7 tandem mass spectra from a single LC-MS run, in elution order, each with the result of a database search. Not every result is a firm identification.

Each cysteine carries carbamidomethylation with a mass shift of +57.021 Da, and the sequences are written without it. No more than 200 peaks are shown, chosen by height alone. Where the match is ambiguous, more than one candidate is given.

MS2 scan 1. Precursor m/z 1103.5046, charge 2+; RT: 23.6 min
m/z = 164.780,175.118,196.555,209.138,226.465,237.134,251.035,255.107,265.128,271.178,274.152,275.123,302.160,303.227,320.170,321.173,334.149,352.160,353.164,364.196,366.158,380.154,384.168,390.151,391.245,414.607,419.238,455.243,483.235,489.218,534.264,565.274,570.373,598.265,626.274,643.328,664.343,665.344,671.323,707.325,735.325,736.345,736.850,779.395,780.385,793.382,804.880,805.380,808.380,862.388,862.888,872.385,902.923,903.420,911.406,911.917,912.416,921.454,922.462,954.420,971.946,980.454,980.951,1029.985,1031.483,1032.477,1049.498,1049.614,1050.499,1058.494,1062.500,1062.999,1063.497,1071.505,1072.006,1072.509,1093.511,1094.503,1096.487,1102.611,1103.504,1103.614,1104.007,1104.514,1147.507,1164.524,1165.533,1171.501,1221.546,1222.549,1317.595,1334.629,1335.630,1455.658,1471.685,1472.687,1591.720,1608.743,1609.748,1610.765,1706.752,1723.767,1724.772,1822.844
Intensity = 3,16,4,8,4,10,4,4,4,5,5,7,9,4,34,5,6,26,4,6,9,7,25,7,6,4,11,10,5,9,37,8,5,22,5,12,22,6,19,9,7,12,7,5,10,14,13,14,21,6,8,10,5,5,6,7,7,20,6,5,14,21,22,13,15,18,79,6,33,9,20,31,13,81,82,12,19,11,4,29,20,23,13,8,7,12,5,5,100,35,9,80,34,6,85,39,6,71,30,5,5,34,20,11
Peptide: M(+15.99)VHVDHHLGDQQEVM(+31.99)LNR, highly likely
Peak assignments: 175.118 (y1), 565.274 (y4), 664.343 (y5), 793.382 (y6), 1049.498 (y8), 1164.524 (y9), 1221.546 (y10), 1334.629 (y11), 1471.685 (y12), 736.345 (y12++), 1608.743 (y13), 804.880 (y13++), 1723.767 (y14), 862.388 (y14++), 1822.844 (y15), 980.454 (y16++), 1029.985 (y17++), 384.168 (b3), 483.235 (b4), 598.265 (b5), 735.325 (b6), 872.385 (b7), 1031.483 (y8-H2O), 1032.477 (y8-NH3), 1147.507 (y9-NH3), 1317.595 (y11-NH3), 1591.720 (y13-NH3), 1706.752 (y14-NH3), 902.923 (y15-H2O++), 971.946 (y16-NH3++), 320.170 (b3-CH4SO), 366.158 (b3-H2O), 419.238 (b4-CH4SO), 534.264 (b5-CH4SO), 671.323 (b6-CH4SO), 808.380 (b7-CH4SO), 1093.511 (b10-CH4SO), 455.243 (a4), 707.325 (a6), 1071.505 (p-CH4SO++), 1103.504 (p++), 209.138 (int(VH-CO)), 237.134 (int(VH)), 275.123 (int(HH)), 352.160 (int(HVD)), 390.151 (int(DHH)), 489.218 (int(HVDH)), 321.173 (b3-CH4SO isotope), 353.164 (int(HVD) isotope), 665.344 (y5 isotope), 736.850 (y12++ isotope), 805.380 (y13++ isotope), 862.888 (y14++ isotope), 903.420 (y15-H2O++ isotope), 980.951 (y16++ isotope), 1050.499 (y8 isotope), 1072.006 (p-CH4SO++ isotope), 1072.509 (p-CH4SO++ 2nd isotope), 1104.007 (p++ isotope), 1104.514 (p++ 2nd isotope), 1165.533 (y9 isotope), 1222.549 (y10 isotope), 1335.630 (y11 isotope), 1472.687 (y12 isotope), 1609.748 (y13 isotope), 1610.765 (y13 2nd isotope), 1724.772 (y14 isotope)

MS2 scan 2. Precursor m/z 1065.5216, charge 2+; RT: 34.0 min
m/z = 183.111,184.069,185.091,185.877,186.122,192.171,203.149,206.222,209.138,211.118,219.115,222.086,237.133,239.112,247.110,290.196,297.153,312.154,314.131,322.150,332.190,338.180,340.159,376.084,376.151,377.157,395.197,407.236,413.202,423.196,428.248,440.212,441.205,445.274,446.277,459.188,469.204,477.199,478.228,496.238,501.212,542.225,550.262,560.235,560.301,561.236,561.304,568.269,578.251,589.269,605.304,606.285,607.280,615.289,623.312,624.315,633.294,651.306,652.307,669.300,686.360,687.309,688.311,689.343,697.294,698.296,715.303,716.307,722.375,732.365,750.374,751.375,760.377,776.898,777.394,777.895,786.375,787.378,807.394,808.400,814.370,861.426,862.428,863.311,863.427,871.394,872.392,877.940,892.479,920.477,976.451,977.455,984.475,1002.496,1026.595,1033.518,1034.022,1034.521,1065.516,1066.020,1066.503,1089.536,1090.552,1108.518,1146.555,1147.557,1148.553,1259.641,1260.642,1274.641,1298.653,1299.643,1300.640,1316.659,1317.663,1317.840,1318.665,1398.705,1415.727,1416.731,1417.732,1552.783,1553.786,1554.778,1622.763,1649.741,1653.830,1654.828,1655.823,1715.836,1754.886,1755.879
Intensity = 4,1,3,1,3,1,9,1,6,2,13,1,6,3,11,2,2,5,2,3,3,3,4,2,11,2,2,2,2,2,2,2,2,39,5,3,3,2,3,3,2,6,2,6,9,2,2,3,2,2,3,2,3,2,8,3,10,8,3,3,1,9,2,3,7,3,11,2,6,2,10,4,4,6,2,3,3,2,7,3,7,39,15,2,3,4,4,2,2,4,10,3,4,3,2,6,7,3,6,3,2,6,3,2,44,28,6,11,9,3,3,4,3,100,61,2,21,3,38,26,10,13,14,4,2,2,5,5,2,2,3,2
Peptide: M(+15.99)VETTHVGIGIDTAEDLER(+28.03), highly likely
Peak assignments: 203.149 (y1), 332.190 (y2), 445.274 (y3), 560.301 (y4), 689.343 (y5), 760.377 (y6), 861.426 (y7), 976.451 (y8), 1089.536 (y9), 1146.555 (y10), 1259.641 (y11), 1316.659 (y12), 1415.727 (y13), 1552.783 (y14), 776.898 (y14++), 1653.830 (y15), 1754.886 (y16), 877.940 (y16++), 247.110 (b2), 376.151 (b3), 477.199 (b4), 578.251 (b5), 715.303 (b6), 814.370 (b7), 871.394 (b8), 984.475 (b9), 186.122 (y1-NH3), 428.248 (y3-NH3), 1298.653 (y12-H2O), 1299.643 (y12-NH3), 1398.705 (y13-NH3), 183.111 (b2-CH4SO), 312.154 (b3-CH4SO), 413.202 (b4-CH4SO), 459.188 (b4-H2O), 560.235 (b5-H2O), 651.306 (b6-CH4SO), 697.294 (b6-H2O), 750.374 (b7-CH4SO), 807.394 (b8-CH4SO), 920.477 (b9-CH4SO), 219.115 (a2), 687.309 (a6), 786.375 (a7), 1033.518 (p-CH4SO++), 1065.516 (p++), 209.138 (int(HV-CO)), 211.118 (int(TH-CO)), 237.133 (int(HV)), 239.112 (int(TH)), 322.150 (int(TTH-H2O)), 338.180 (int(THV)), 340.159 (int(TTH)), 407.236 (int(HVGI)), 469.204 (int(ETTH)), 377.157 (b3 isotope), 446.277 (y3 isotope), 561.236 (b5-H2O isotope), 561.304 (y4 isotope), 652.307 (b6-CH4SO isotope), 688.311 (a6 isotope), 698.296 (b6-H2O isotope), 716.307 (b6 isotope), 751.375 (b7-CH4SO isotope), 777.394 (y14++ isotope), 777.895 (y14++ 2nd isotope), 787.378 (a7 isotope), 808.400 (b8-CH4SO isotope), 862.428 (y7 isotope), 863.427 (y7 2nd isotope), 872.392 (b8 isotope), 977.455 (y8 isotope), 1034.022 (p-CH4SO++ isotope), 1034.521 (p-CH4SO++ 2nd isotope), 1066.020 (p++ isotope), 1147.557 (y10 isotope), 1148.553 (y10 2nd isotope), 1260.642 (y11 isotope), 1300.640 (y12-NH3 isotope), 1317.663 (y12 isotope), 1318.665 (y12 2nd isotope), 1416.731 (y13 isotope), 1417.732 (y13 2nd isotope), 1553.786 (y14 isotope), 1554.778 (y14 2nd isotope), 1654.828 (y15 isotope), 1655.823 (y15 2nd isotope), 1755.879 (y16 isotope)

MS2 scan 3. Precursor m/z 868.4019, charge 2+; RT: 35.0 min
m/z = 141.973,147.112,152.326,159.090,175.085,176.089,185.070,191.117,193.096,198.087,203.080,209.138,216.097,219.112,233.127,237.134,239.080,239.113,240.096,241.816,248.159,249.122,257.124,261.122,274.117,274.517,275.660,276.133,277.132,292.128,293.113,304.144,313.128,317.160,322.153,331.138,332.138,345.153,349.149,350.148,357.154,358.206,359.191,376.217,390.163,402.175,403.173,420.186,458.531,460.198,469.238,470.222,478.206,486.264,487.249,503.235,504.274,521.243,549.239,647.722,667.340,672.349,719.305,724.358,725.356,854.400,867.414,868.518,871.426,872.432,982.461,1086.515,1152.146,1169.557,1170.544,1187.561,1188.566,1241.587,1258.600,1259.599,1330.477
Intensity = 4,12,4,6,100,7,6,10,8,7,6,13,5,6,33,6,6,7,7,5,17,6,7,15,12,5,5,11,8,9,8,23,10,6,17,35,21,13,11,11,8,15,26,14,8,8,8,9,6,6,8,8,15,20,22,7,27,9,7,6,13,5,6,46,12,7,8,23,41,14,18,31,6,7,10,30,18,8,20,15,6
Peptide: GAW(+15.99)FATSQFGYQQTK, more likely than not
Peak assignments: 147.112 (y1), 248.159 (y2), 376.217 (y3), 504.274 (y4), 667.340 (y5), 724.358 (y6), 871.426 (y7), 1086.515 (y9), 1187.561 (y10), 1258.600 (y11), 331.138 (b3), 478.206 (b4), 549.239 (b5), 358.206 (y3-H2O), 359.191 (y3-NH3), 486.264 (y4-H2O), 487.249 (y4-NH3), 854.400 (y7-NH3), 982.461 (y8-NH3), 1169.557 (y10-H2O), 1170.544 (y10-NH3), 313.128 (b3-H2O), 460.198 (b4-H2O), 719.305 (b7-H2O), 191.117 (int(FA-CO)), 198.087 (int(SQ-H2O)), 216.097 (int(SQ)), 219.112 (int(FA)), 257.124 (int(QQ)), 274.117 (int(AW(+15.99))), 276.133 (int(QF)), 292.128 (int(YQ)), 322.153 (int(W(+15.99)F-CO)), 349.149 (int(GYQ)), 350.148 (int(W(+15.99)F)), 420.186 (int(YQQ)), 159.090 (immonium W), 725.356 (y6 isotope), 872.432 (y7 isotope), 1188.566 (y10 isotope), 1259.599 (y11 isotope)

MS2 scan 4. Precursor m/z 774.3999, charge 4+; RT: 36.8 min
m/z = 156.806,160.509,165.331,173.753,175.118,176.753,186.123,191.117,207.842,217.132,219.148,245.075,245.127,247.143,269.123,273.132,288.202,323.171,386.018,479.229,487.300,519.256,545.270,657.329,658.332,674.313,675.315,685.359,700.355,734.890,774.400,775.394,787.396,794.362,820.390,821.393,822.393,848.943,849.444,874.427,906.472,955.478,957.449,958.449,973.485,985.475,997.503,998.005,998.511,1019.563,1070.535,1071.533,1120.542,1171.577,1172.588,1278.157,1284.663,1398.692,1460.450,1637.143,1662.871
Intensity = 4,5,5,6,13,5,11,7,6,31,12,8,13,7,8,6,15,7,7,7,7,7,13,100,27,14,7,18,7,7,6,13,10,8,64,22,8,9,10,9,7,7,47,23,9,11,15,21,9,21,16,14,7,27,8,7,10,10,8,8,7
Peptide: (+26.02)-AFGKDEISVKPNGVLDNLTLHYPNEAAR, highly likely
Peak assignments: 175.118 (y1), 657.329 (y6), 820.390 (y7), 957.449 (y8), 479.229 (y8++), 1070.535 (y9), 1171.577 (y10), 1284.663 (y11), 1398.692 (y12), 997.503 (y18++), 245.127 (b2), 545.270 (b5), 674.313 (b6), 787.396 (b7), 874.427 (b8), 973.485 (b9), 685.359 (b13++), 734.890 (b14++), 848.943 (b16++), 955.478 (b9-H2O), 217.132 (a2), 774.400 (p++++), 186.123 (int(GK)), 245.075 (int(DE)), 269.123 (int(PNG)), 658.332 (y6 isotope), 675.315 (b6 isotope), 821.393 (y7 isotope), 822.393 (y7 2nd isotope), 849.444 (b16++ isotope), 958.449 (y8 isotope), 998.005 (y18++ isotope), 998.511 (y18++ 2nd isotope), 1071.533 (y9 isotope), 1172.588 (y10 isotope)

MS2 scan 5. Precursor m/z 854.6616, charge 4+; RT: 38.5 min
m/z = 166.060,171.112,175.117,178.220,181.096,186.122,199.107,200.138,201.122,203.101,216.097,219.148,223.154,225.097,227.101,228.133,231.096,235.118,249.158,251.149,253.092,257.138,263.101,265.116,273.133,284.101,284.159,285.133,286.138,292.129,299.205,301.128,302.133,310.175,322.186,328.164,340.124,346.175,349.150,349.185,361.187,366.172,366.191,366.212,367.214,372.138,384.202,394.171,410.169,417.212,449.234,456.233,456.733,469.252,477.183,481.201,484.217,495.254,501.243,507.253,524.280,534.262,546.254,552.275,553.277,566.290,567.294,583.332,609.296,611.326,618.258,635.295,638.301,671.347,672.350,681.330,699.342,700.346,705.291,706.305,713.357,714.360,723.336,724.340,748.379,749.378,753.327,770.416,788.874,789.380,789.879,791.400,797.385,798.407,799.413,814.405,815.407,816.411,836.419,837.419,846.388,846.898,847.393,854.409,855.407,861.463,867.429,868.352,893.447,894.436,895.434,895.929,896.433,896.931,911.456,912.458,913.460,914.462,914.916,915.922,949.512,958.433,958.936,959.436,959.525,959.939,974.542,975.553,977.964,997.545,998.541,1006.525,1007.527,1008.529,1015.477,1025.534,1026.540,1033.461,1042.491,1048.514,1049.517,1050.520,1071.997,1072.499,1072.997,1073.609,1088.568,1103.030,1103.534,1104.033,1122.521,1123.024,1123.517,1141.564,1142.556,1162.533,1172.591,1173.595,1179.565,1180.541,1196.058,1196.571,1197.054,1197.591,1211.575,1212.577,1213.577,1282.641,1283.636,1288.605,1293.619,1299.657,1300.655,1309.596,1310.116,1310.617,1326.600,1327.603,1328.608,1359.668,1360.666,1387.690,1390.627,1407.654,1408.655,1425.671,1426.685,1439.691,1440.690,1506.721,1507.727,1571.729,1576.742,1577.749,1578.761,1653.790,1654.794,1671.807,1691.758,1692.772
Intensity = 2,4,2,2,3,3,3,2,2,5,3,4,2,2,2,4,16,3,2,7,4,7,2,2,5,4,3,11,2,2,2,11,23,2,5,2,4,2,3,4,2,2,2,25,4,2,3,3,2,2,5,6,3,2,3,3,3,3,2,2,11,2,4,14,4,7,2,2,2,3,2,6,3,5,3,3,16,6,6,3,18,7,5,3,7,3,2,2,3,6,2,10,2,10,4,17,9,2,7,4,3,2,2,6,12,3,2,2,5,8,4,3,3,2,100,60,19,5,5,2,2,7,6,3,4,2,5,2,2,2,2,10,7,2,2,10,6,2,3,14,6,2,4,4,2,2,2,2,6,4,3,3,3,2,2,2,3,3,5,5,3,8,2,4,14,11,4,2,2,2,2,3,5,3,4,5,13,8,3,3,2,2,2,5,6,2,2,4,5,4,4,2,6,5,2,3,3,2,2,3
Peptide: TEALHFVGGIFTNLSHDHLDYHPTFAEYR(+28.03), highly likely
Peak assignments: 366.212 (y2), 495.254 (y3), 566.290 (y4), 713.357 (y5), 814.405 (y6), 911.456 (y7), 456.233 (y7++), 1048.514 (y8), 1211.575 (y9), 1326.600 (y10), 1439.691 (y11), 1576.742 (y12), 788.874 (y12++), 1691.758 (y13), 846.388 (y13++), 914.916 (y14++), 958.433 (y15++), 1071.997 (y17++), 1122.521 (y18++), 1196.058 (y19++), 231.096 (b2), 302.133 (b3), 552.275 (b5), 699.342 (b6), 798.407 (b7), 1025.534 (b10), 1387.690 (b13), 1103.030 (b20++), 1425.671 (b25++), 186.122 (y1-NH3), 349.185 (y2-NH3), 797.385 (y6-NH3), 893.447 (y7-H2O), 534.262 (b5-H2O), 681.330 (b6-H2O), 894.436 (b9-H2O), 203.101 (a2), 524.280 (a5), 671.347 (a6), 770.416 (a7), 997.545 (a10), 171.112 (int(GI)), 181.096 (int(PT-H2O)), 199.107 (int(PT)), 200.138 (int(NL-CO)), 201.122 (int(LS)), 216.097 (int(TN)), 223.154 (int(LH-CO)), 225.097 (int(SH)), 228.133 (int(NL)), 235.118 (int(HP)), 251.149 (int(LH)), 253.092 (int(HD)), 257.138 (int(HF-CO)), 273.133 (int(YH-CO)), 285.133 (int(HF)), 301.128 (int(YH)), 322.186 (int(ALH)), 328.164 (int(PTF-H2O)), 340.124 (int(SHD)), 346.175 (int(PTF)), 361.187 (int(FVGG)), 366.172 (int(DHL)), 384.202 (int(HFV)), 417.212 (int(PTFA)), 469.252 (int(ALHF)), 477.183 (int(SHDH)), 481.201 (int(DHLD)), 546.254 (int(PTFAE)), 286.138 (int(HF) isotope), 367.214 (y2 isotope), 456.733 (y7++ isotope), 553.277 (b5 isotope), 567.294 (y4 isotope), 672.350 (a6 isotope), 700.346 (b6 isotope), 714.360 (y5 isotope), 799.413 (b7 isotope), 815.407 (y6 isotope), 816.411 (y6 2nd isotope), 895.434 (b9-H2O isotope), 896.433 (b9-H2O 2nd isotope), 912.458 (y7 isotope), 913.460 (y7 2nd isotope), 914.462 (y7 3rd isotope), 958.936 (y15++ isotope), 959.436 (y15++ 2nd isotope), 959.939 (y15++ 3rd isotope), 998.541 (a10 isotope), 1026.540 (b10 isotope), 1049.517 (y8 isotope), 1050.520 (y8 2nd isotope), 1072.499 (y17++ isotope), 1072.997 (y17++ 2nd isotope), 1123.024 (y18++ isotope), 1123.517 (y18++ 2nd isotope), 1212.577 (y9 isotope), 1213.577 (y9 2nd isotope), 1327.603 (y10 isotope), 1328.608 (y10 2nd isotope), 1440.690 (y11 isotope), 1577.749 (y12 isotope), 1578.761 (y12 2nd isotope), 1692.772 (y13 isotope)

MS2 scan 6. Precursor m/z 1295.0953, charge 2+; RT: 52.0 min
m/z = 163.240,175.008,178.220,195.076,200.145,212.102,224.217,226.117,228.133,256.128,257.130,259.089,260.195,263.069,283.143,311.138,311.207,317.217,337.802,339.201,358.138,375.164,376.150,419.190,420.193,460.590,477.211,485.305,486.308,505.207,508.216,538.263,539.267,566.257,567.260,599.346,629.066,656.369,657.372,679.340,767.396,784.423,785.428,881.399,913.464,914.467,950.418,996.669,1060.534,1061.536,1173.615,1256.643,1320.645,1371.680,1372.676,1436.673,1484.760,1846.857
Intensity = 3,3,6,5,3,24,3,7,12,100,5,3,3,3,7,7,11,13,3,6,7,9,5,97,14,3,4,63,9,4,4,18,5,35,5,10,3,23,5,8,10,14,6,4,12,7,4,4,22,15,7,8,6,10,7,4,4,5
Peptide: (+26.02)-TQYFLSDCIDM(+15.99)IFEQGNPAGIK, highly likely
Peak assignments: 260.195 (y2), 317.217 (y3), 485.305 (y5), 599.346 (y6), 656.369 (y7), 784.423 (y8), 913.464 (y9), 1060.534 (y10), 1173.615 (y11), 1320.645 (y12), 256.128 (b2), 419.190 (b3), 566.257 (b4), 679.340 (b5), 881.399 (b7), 767.396 (y8-NH3), 1371.680 (y13-CH4SO), 1484.760 (y14-CH4SO), 1846.857 (y17-CH4SO), 228.133 (a2), 538.263 (a4), 212.102 (int(NP)), 226.117 (int(PAG)), 263.069 (int(DM(+15.99))), 283.143 (int(YF-CO)), 311.138 (int(YF)), 339.201 (int(PAGI)), 376.150 (int(IDM(+15.99))), 257.130 (b2 isotope), 420.193 (b3 isotope), 486.308 (y5 isotope), 539.267 (a4 isotope), 567.260 (b4 isotope), 657.372 (y7 isotope), 785.428 (y8 isotope), 914.467 (y9 isotope), 1061.536 (y10 isotope), 1372.676 (y13-CH4SO isotope)

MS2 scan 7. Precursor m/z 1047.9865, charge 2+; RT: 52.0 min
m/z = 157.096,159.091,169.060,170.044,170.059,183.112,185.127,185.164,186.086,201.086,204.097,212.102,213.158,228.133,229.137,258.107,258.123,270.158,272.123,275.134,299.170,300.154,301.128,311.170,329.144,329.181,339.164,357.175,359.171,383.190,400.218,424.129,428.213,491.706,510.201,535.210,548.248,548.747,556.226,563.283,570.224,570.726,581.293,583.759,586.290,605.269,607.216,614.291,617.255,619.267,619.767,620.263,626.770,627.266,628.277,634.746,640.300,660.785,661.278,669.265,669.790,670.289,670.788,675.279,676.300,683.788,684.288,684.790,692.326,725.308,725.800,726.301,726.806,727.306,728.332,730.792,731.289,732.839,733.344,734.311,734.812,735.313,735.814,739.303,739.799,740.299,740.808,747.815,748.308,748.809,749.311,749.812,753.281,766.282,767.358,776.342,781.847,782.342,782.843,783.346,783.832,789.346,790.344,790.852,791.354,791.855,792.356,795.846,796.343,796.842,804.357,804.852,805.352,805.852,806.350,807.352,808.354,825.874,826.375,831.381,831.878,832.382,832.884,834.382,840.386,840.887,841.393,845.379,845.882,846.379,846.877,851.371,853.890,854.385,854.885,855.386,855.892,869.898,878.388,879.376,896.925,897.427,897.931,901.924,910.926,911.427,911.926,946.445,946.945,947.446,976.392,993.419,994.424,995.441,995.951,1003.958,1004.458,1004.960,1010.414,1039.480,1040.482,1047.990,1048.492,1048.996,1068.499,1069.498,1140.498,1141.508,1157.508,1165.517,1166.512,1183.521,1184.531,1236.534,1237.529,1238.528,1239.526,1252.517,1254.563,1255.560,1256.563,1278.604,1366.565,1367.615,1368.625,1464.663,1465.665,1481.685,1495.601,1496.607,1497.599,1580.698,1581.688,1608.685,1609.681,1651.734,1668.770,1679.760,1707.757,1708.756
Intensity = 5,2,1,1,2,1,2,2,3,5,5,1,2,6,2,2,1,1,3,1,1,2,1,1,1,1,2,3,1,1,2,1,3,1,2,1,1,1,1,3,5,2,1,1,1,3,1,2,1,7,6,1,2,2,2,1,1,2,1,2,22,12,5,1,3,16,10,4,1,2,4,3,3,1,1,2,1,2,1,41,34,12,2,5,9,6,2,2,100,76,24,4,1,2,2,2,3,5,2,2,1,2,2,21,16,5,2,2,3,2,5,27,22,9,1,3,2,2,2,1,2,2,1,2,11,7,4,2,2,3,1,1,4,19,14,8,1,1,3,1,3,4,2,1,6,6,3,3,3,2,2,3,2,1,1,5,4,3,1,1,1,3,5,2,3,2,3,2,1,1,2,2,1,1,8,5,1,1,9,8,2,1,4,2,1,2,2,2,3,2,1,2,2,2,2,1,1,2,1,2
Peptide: GVAEAWNLPFNEEIVLANA, carrying a calcium ion in place of two protons (+37.947 Da) at an undetermined site, about even
Peak assignments: 204.097 (y2), 275.134 (y3), 1157.508 (y10), 1254.563 (y11), 1481.685 (y13), 157.096 (b2), 228.133 (b3), 357.175 (b4), 428.213 (b5), 614.291 (b6), 728.332 (b7), 1366.565 (b12), 1495.601 (b13), 1608.685 (b14), 1707.757 (b15), 186.086 (y2-H2O), 258.107 (y3-NH3), 878.388 (y8-H2O), 879.376 (y8-NH3), 993.419 (y9-NH3), 1237.529 (y11-NH3), 1464.663 (y13-NH3), 339.164 (b4-H2O), 1068.499 (b10-NH3), 329.181 (a4), 400.218 (a5), 1580.698 (a14), 1679.760 (a15), 1039.480 (p-NH3++), 1047.990 (p++), 159.091 (immonium W), 229.137 (b3 isotope), 994.424 (y9-NH3 isotope), 1048.492 (p++ isotope), 1048.996 (p++ 2nd isotope), 1069.498 (b10-NH3 isotope), 1238.528 (y11-NH3 isotope), 1239.526 (y11-NH3 2nd isotope), 1255.560 (y11 isotope), 1256.563 (y11 2nd isotope), 1465.665 (y13-NH3 isotope), 1496.607 (b13 isotope), 1497.599 (b13 2nd isotope), 1581.688 (a14 isotope), 1609.681 (b14 isotope), 1708.756 (b15 isotope)

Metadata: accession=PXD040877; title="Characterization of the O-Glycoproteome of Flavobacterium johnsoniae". Species of origin: Flavobacterium johnsoniae UW101. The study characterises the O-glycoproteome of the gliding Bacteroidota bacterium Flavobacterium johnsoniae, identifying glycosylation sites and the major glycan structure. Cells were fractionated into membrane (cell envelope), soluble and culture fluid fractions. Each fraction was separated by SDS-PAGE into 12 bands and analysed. Sample conditions: strain: UW101; material: soluble fraction; extract: SDS-PAGE gel bands, trypsin digest. For digestion, trypsin was used. Instrument: Orbitrap Fusion Lumos.